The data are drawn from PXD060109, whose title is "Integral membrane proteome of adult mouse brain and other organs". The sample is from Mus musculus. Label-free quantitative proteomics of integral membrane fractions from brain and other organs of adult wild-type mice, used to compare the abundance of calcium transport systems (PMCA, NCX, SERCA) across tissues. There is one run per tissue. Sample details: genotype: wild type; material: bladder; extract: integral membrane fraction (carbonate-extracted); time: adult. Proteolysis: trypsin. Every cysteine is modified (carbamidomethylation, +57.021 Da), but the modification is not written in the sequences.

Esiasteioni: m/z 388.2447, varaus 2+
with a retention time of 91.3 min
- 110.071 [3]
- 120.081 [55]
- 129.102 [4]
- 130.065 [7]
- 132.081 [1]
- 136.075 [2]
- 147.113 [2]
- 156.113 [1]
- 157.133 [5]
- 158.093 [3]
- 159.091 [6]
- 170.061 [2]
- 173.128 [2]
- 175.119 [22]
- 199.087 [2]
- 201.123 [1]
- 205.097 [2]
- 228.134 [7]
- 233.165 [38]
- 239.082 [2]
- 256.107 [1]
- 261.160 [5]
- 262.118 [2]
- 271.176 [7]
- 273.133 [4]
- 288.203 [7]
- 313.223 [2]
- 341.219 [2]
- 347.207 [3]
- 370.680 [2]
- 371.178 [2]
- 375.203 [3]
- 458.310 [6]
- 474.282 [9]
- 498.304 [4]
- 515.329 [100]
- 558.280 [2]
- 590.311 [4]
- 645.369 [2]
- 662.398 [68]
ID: IFGGLIR [almost certain, 99%]
Chemical formula: C37H62N10O8 | Theoretical neutral mass: 774.4752 Da | Mass error: -0.5 ppm | Bonds covered: 6 of 6 | Protein match: Band 3 anion transport protein (Slc4a1, P04919) | Protein positions: 397-403 | Protein's organism: Mus musculus | Stretches of unproven order: none
Identified fragments:
515.33: y_5
662.40: y_6
120.08: immonium F
233.17: a_2
175.12: y_1
228.13: GGL internal
271.18: y_2-NH3
288.20: y_2
458.31: y_4
261.16: b_2
498.30: y_5-NH3
158.09: y_1-NH3
375.20: b_4
347.21: a_4
262.12: FGG internal
341.22: GGLI internal
645.37: y_6-NH3
205.10: FG internal